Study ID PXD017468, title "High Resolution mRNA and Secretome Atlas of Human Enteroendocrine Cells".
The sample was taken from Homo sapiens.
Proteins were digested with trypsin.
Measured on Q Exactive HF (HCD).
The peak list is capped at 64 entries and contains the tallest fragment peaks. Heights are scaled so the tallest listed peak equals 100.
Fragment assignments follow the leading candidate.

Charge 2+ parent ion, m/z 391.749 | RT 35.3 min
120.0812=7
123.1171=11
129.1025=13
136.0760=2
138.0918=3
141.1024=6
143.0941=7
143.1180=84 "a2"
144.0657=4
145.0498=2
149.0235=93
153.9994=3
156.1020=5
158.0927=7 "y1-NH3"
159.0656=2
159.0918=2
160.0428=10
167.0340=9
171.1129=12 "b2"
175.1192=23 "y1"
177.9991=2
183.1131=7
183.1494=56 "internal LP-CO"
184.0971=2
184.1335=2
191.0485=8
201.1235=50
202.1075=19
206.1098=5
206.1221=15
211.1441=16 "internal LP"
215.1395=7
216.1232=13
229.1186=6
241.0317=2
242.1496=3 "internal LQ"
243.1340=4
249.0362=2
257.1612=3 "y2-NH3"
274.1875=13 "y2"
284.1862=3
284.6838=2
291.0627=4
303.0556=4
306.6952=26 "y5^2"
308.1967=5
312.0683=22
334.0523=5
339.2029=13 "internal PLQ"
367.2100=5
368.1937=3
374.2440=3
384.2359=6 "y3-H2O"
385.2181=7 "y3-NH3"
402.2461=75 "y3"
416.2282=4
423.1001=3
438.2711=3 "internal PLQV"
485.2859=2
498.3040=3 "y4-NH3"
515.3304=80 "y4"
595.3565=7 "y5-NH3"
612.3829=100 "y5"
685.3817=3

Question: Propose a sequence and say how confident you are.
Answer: GLPLQVR
Assignment confidence: 0.99

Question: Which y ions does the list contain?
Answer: y1, y2, y3, y4 and y5.